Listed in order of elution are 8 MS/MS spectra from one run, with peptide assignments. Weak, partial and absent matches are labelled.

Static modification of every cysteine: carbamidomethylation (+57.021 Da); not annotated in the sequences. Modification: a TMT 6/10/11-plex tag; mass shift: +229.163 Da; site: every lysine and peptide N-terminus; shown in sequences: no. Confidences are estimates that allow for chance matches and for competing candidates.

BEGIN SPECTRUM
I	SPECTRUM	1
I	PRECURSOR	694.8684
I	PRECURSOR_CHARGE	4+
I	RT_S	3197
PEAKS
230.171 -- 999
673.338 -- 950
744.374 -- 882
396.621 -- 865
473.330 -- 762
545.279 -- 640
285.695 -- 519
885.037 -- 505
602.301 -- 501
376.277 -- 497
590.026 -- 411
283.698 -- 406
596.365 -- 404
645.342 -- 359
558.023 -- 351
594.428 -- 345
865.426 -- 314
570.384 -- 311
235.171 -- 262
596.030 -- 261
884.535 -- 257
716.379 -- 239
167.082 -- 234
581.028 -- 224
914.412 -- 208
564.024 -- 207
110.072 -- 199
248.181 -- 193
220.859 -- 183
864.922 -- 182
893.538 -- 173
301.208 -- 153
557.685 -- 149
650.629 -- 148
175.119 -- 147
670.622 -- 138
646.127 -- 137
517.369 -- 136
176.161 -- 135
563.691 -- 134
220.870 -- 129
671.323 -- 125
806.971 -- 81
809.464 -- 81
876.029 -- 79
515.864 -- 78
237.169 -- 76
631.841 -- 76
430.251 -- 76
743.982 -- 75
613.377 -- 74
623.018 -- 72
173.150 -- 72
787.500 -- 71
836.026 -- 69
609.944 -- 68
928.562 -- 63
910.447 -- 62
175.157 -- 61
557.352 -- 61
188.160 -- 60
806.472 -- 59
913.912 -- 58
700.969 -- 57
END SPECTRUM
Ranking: {"AEDGAAPS(+79.97)PSSET(+79.97)PKKK": "tentative", "AEDGAAPS(+79.97)PSS(+79.97)ETPKKK": "speculative", "AEDGAAPS(+79.97)PS(+79.97)SETPKKK": "speculative"}
The site of the modification is ambiguous.
Fragment assignments for the first candidate: {"230.171": "cleaved tag", "673.338": "b(5)+", "744.374": "b(6)+", "396.621": "y(4)+++", "545.279": "b(3)+", "602.301": "b(4)+", "376.277": "y(1)+", "645.342": "a(5)+", "594.428": "y(4)++", "716.379": "a(6)+", "301.208": "b(1)+", "430.251": "b(2)+", "743.982": "y(7)-H3PO4++", "787.500": "y(8)-H3PO4++", "836.026": "y(9)-H3PO4++", "910.447": "b(8)-H3PO4+"}

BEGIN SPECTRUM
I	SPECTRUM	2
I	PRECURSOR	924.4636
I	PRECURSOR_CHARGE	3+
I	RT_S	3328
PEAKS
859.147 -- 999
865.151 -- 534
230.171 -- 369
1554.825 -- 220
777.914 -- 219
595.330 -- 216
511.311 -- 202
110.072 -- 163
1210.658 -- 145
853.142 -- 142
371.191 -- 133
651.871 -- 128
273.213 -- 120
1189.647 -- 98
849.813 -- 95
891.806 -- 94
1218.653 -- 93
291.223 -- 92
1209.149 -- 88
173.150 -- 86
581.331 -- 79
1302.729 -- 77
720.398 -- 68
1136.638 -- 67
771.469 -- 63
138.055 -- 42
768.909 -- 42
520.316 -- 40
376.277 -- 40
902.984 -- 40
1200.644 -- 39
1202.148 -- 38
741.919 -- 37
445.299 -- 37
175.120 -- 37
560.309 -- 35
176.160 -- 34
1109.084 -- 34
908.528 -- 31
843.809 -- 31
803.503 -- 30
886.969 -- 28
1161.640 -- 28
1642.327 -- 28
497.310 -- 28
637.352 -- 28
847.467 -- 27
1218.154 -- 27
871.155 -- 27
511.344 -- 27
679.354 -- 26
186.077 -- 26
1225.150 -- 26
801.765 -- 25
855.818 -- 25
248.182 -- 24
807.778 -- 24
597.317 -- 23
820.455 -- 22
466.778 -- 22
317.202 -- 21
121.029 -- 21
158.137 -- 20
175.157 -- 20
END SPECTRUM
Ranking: {"SKEEQELHDIHS(+79.97)TRS(+79.97)K": "tentative", "SKEEQELHDIHST(+79.97)RS(+79.97)K": "tentative", "SKEEQELHDIHS(+79.97)T(+79.97)RSK": "speculative"}
The site of the modification is ambiguous.
Fragment assignments for the first candidate: {"230.171": "cleaved tag", "1554.825": "b(9)+", "777.914": "b(9)++", "595.330": "b(6)++", "110.072": "imm. H", "371.191": "internal QEL", "651.871": "b(7)++", "1189.647": "b(6)+", "891.806": "parent-H3PO4+++", "1302.729": "b(7)+", "720.398": "b(8)++", "768.909": "b(9)-H2O++", "376.277": "y(1)+", "902.984": "b(11)++", "445.299": "y(2)-H3PO4+", "803.503": "b(3)+", "466.778": "b(4)++", "317.202": "b(1)+"}

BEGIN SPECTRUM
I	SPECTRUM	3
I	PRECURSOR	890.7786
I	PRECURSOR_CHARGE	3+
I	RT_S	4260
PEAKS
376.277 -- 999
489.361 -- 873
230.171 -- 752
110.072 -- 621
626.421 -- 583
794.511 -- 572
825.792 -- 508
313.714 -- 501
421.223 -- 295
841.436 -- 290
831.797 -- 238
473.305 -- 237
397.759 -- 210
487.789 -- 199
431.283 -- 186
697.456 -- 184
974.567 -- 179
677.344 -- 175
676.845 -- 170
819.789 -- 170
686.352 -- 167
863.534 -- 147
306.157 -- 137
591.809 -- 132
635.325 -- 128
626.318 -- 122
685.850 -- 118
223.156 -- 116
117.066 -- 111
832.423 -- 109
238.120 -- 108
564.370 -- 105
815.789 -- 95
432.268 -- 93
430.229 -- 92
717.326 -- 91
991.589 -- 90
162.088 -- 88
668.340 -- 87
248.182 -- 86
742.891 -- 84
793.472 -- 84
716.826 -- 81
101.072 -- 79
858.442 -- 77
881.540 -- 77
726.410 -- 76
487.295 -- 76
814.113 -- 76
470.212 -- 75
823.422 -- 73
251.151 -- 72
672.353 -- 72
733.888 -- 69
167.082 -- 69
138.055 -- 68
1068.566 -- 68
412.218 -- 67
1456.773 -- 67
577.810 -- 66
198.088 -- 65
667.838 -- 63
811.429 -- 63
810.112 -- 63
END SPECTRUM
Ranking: {"SRPSS(+79.97)DLNNSTLQS(+79.97)PAHLK": "fair", "SRPS(+79.97)SDLNNSTLQS(+79.97)PAHLK": "speculative"}
The site of the modification is ambiguous.
Fragment assignments for the first candidate: {"376.277": "y(1)+", "489.361": "y(2)+", "230.171": "cleaved tag", "110.072": "imm. H", "626.421": "y(3)+", "794.511": "y(5)+", "313.714": "y(3)++", "421.223": "b(6)-H3PO4++", "841.436": "b(6)-H3PO4+", "473.305": "b(2)+", "397.759": "y(5)++", "697.456": "y(4)+", "686.352": "b(11)-H3PO4++ isotope", "863.534": "y(6)-H3PO4+", "306.157": "internal PAH", "591.809": "b(9)-H3PO4++", "635.325": "b(10)-H3PO4++", "685.850": "b(11)-H3PO4++", "223.156": "internal HL-CO", "432.268": "y(6)-H3PO4++", "430.229": "internal STLQ", "991.589": "y(7)-H3PO4+", "101.072": "imm. Q", "726.410": "b(5)-H3PO4+", "470.212": "b(6)++", "251.151": "internal HL", "1068.566": "b(8)-H3PO4+"}

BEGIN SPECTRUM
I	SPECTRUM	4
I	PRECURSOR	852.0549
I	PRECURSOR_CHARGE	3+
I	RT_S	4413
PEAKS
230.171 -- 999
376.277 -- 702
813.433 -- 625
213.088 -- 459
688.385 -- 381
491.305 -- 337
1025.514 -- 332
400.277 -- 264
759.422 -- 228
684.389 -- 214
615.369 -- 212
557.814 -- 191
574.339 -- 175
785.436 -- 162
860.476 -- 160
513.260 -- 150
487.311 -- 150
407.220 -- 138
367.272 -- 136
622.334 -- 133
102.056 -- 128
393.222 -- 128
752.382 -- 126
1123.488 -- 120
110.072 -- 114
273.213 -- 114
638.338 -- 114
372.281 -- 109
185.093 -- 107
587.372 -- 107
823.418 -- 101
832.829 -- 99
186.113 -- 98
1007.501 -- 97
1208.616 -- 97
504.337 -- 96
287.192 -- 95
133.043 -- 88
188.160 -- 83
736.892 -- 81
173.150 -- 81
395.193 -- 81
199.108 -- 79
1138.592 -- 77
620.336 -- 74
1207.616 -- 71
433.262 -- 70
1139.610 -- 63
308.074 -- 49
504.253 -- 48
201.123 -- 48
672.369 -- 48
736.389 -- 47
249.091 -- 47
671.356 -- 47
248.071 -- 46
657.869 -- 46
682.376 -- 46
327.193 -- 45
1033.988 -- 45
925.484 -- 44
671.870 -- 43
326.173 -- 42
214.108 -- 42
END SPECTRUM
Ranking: {"GISQS(+79.97)EPDLSCM(+15.99)TANM(+15.99)DK": "firm"}
Calculated mass: 2553.1204 Da | Error: +8.8 ppm | Matched intensity: 61%
Fragment assignments: {"230.171": "cleaved tag", "376.277": "y(1)+", "813.433": "b(6)-H3PO4+", "688.385": "y(4)-CH4SO+", "491.305": "y(2)+", "1025.514": "b(8)-H3PO4+", "400.277": "b(2)+", "759.422": "y(5)-CH4SO+", "684.389": "b(5)-H3PO4+", "615.369": "b(4)+", "574.339": "y(3)-CH4SO+", "487.311": "b(3)+", "102.056": "imm. E", "752.382": "y(4)+", "1123.488": "b(8)+", "638.338": "y(3)+", "372.281": "a(2)+", "587.372": "a(4)+", "823.418": "y(5)+", "1007.501": "y(7)-CH4SO+", "287.192": "b(1)+", "133.043": "imm. C(cam)", "1138.592": "b(9)-H3PO4+", "326.173": "internal PDL"}

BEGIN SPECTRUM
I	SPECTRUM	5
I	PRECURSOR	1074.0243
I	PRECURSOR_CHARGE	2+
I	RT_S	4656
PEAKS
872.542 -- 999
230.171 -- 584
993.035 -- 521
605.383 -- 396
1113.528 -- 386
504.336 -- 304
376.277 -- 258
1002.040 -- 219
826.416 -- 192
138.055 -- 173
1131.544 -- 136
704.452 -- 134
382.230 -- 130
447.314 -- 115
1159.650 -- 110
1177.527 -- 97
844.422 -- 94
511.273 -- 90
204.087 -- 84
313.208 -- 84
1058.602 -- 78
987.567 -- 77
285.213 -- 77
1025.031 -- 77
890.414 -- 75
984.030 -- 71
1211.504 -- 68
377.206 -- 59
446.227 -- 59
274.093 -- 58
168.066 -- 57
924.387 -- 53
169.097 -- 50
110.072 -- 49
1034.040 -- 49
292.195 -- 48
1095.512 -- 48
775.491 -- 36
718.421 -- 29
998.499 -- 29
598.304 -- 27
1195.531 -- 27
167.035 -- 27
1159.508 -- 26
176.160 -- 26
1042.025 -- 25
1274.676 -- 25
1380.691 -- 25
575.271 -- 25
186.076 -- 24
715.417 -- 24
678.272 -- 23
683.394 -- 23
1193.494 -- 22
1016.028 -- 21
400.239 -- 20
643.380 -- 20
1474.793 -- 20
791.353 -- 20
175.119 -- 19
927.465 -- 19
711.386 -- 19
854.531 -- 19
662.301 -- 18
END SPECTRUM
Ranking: {"M(+15.99)S(+79.97)ESLDTADPAVTGAK": "good"}
Calculated mass: 2146.0271 Da | Error: +3.3 ppm | Matched intensity: 55%
Fragment assignments: {"872.542": "y(7)+", "230.171": "cleaved tag", "605.383": "y(4)+", "504.336": "y(3)+", "376.277": "y(1)+", "704.452": "y(5)+", "447.314": "y(2)+", "1159.650": "y(10)+", "1177.527": "b(9)-H3PO4+", "1058.602": "y(9)+", "987.567": "y(8)+", "1025.031": "parent-H3PO4++", "890.414": "b(6)-H3PO4+", "1211.504": "b(9)-CH4SO+", "377.206": "b(1)+", "446.227": "b(2)-H3PO4+", "924.387": "b(6)-CH4SO+", "169.097": "internal PA", "775.491": "y(6)+", "1042.025": "parent-CH4SO++", "1274.676": "y(11)+", "575.271": "b(3)-H3PO4+", "1474.793": "y(13)+", "854.531": "y(7)-H2O+", "662.301": "b(4)-H3PO4+"}

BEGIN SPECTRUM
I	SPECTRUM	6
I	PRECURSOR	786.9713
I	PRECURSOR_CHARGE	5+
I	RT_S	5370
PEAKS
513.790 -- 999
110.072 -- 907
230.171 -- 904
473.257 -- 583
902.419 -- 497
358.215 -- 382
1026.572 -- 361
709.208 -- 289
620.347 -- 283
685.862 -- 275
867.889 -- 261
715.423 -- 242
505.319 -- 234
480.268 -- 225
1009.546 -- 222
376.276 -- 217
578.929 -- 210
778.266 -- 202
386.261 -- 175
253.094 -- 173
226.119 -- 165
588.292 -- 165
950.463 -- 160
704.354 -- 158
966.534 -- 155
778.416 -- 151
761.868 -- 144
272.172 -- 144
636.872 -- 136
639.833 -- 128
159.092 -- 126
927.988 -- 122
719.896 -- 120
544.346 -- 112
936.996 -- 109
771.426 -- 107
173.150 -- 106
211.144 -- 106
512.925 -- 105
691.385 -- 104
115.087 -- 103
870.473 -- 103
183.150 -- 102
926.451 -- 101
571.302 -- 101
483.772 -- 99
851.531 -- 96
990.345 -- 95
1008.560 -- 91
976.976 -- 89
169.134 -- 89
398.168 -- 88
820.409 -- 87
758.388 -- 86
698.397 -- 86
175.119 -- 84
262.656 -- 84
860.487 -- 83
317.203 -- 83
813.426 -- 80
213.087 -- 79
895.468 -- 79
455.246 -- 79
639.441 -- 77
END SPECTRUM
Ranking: {"SSS(+79.97)PTSHWKPLAPDPS(+79.97)DDEHDPVDSISRPR": "fair", "SS(+79.97)SPTSHWKPLAPDPS(+79.97)DDEHDPVDSISRPR": "speculative"}
The site of the modification is ambiguous.
Fragment assignments for the first candidate: {"513.790": "y(9)++", "110.072": "imm. H", "230.171": "cleaved tag", "473.257": "b(3)-H3PO4+", "902.419": "y(16)-H3PO4++", "358.215": "y(6)++", "1026.572": "y(9)+", "715.423": "y(6)+", "1009.546": "y(9)-NH3+", "253.094": "internal HD", "704.354": "y(12)++", "966.534": "internal PTSHWK", "761.868": "y(13)++", "272.172": "y(2)+", "639.833": "y(11)++", "159.092": "imm. W", "719.896": "b(9)-H3PO4++", "544.346": "internal WK", "211.144": "internal PL", "512.925": "b(9)+++", "183.150": "internal PL-CO", "571.302": "y(10)++", "1008.560": "y(9)-H2O+", "758.388": "b(6)-H3PO4+", "698.397": "y(6)-NH3+", "175.119": "y(1)+", "860.487": "b(12)-H3PO4++", "317.203": "b(1)+", "813.426": "y(7)-NH3+", "213.087": "internal PD", "639.441": "internal KPLA"}

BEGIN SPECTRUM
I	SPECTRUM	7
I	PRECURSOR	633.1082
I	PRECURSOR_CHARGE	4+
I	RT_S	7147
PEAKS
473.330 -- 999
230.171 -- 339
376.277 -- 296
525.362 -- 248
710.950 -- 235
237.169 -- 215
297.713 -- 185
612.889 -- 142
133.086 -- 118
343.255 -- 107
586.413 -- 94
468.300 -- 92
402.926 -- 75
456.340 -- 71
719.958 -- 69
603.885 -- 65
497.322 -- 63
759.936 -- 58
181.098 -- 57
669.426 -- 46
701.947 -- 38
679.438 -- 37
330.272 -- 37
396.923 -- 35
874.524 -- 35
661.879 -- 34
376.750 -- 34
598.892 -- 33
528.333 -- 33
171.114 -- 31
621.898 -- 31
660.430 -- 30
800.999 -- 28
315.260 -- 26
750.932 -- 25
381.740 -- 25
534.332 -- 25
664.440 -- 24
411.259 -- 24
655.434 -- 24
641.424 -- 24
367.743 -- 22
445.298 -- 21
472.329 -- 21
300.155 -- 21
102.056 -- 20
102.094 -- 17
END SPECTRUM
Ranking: {"LLS(+79.97)PGTSKIT(+79.97)PTELPK": "fair", "LLS(+79.97)PGTSKITPT(+79.97)ELPK": "speculative"}
The site of the modification is ambiguous.
Fragment assignments for the first candidate: {"473.330": "y(2)+", "230.171": "cleaved tag", "376.277": "y(1)+", "525.362": "b(3)-H3PO4+", "237.169": "y(2)++", "612.889": "b(8)-H3PO4++", "343.255": "b(1)+", "586.413": "y(3)+", "456.340": "b(2)+", "759.936": "b(10)-H3PO4++", "679.438": "b(5)-H3PO4+", "661.879": "b(8)++", "315.260": "a(1)+", "445.298": "internal SK", "102.056": "imm. E"}

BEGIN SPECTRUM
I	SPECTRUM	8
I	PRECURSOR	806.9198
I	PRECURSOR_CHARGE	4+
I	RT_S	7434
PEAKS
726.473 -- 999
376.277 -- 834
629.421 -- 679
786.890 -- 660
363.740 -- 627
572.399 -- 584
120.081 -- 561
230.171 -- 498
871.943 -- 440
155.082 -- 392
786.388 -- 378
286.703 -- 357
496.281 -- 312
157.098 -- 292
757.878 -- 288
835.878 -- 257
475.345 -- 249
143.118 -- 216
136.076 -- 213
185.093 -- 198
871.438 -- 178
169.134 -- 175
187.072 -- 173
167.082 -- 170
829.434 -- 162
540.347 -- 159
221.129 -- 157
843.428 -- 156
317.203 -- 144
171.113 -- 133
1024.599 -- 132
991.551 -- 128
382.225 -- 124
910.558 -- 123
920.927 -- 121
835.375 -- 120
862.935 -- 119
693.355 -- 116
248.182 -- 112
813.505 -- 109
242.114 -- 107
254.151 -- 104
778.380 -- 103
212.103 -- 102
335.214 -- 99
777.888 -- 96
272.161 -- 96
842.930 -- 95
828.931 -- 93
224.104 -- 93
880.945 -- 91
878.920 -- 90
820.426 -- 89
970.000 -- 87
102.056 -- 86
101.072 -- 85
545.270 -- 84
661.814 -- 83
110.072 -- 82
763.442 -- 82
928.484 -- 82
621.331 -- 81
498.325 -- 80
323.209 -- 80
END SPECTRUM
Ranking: {"GPRPGS(+79.97)LDYSSGEGLGLTFGGPSPGPVK": "firm"}
Calculated mass: 3223.6320 Da | Error: +5.6 ppm | Matched intensity: 79%
Fragment assignments: {"726.473": "y(5)+", "376.277": "y(1)+", "629.421": "y(4)+", "786.890": "b(14)-H3PO4++ isotope", "363.740": "y(5)++", "572.399": "y(3)+", "120.081": "imm. F", "230.171": "cleaved tag", "155.082": "internal PG", "786.388": "b(14)-H3PO4++", "286.703": "y(3)++", "496.281": "b(8)-H3PO4++", "157.098": "internal PS-CO", "757.878": "b(13)-H3PO4++", "475.345": "y(2)+", "143.118": "internal GL-CO", "136.076": "imm. Y", "185.093": "internal PS", "871.438": "b(16)-H3PO4++", "187.072": "internal GE", "167.082": "internal PS-H2O", "540.347": "b(3)+", "843.428": "b(15)-H3PO4++ isotope", "171.113": "internal GL", "1024.599": "y(9)+", "991.551": "b(8)-H3PO4+", "382.225": "b(6)-H3PO4++", "910.558": "y(7)+", "835.375": "b(14)++", "693.355": "b(12)-H3PO4++", "813.505": "y(6)+", "242.114": "internal GPS", "254.151": "internal GPV", "212.103": "internal GGP", "272.161": "internal GLT", "842.930": "b(15)-H3PO4++", "224.104": "internal GPS-H2O", "102.056": "imm. E", "545.270": "b(8)++", "763.442": "b(6)-H3PO4+", "621.331": "b(10)-H3PO4++"}

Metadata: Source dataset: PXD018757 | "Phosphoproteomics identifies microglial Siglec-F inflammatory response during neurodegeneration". The biological material was derived from Mus musculus. Phosphoproteomics of mouse models of neurodegeneration (CK-p25, 5XFAD, Tau P301S) in hippocampus and cortex, compared with wild-type or control mice. TMT-multiplexed peptides were enriched for phosphotyrosine, MAPK/CDK substrate motifs or global phosphopeptides. The sample: method: TMT labelled, phosphopeptide enrichment, LC-MS/MS. The digesting enzyme was trypsin. Fragmentation type: HCD.